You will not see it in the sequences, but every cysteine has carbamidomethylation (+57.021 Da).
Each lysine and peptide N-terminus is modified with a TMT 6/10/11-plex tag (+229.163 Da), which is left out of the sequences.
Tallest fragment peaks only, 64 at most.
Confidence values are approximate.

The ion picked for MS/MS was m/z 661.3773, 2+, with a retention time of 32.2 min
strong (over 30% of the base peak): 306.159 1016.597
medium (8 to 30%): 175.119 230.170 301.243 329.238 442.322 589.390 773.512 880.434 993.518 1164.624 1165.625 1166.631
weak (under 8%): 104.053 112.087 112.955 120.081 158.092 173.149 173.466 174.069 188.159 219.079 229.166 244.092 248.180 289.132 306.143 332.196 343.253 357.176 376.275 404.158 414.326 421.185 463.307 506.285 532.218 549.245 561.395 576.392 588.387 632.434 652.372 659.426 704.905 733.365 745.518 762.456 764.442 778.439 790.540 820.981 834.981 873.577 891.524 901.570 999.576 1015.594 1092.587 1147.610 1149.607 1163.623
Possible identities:
1) VLFALQDMR [99%]
Chemical formula: C57[13C]4H101N14[15N]O15S | Monoisotopic mass: 1320.7427 Da | Mass error: -2.0 ppm | Explained intensity: 74% | Bonds covered: 7 of 8 | Organism: Chaetomium thermophilum | Residues the ladder does not order: A4-L5
Fragment ions: [(175.119, "y(1) +R"), (306.159, "y(2) +M"), (421.185, "y(3) +D"), (549.245, "y(4) +Q"), (733.365, "y(6) +AL"), (880.434, "y(7) +F"), (993.518, "y(8) +L"), (329.238, "b(1) +V"), (442.322, "b(2) +L"), (589.390, "b(3) +F"), (773.512, "b(5) +AL"), (901.570, "b(6) +Q"), (1016.597, "b(7) +D"), (158.092, "y(1)-NH3"), (289.132, "y(2)-NH3"), (404.158, "y(3)-NH3"), (532.218, "y(4)-NH3"), (999.576, "b(7)-NH3"), (301.243, "a(1)"), (414.326, "a(2)"), (561.395, "a(3)"), (745.518, "a(5)"), (873.577, "a(6)"), (652.372, "p-H2O 2+"), (244.092, "int(QD)"), (332.196, "int(LFA)"), (357.176, "int(LQD)"), (104.053, "immonium M"), (112.087, "immonium R-NH3"), (120.081, "immonium F"), (230.170, "whole tag")]

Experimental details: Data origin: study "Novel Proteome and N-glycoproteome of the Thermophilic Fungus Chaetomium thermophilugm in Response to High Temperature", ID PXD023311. In terms of species, the sample is from Thermochaetoides thermophila. Mycelium ground in liquid nitrogen, phenol extraction, trypsin digestion, TMT-10plex labelling, high-pH reversed-phase fractionation; HILIC glycopeptide enrichment with PNGase F deglycosylation; nanoLC-MS/MS data-dependent acquisition on Orbitrap. The peptides come from proteins digested with trypsin. Note that the data were acquired on Q Exactive Plus with HCD fragmentation.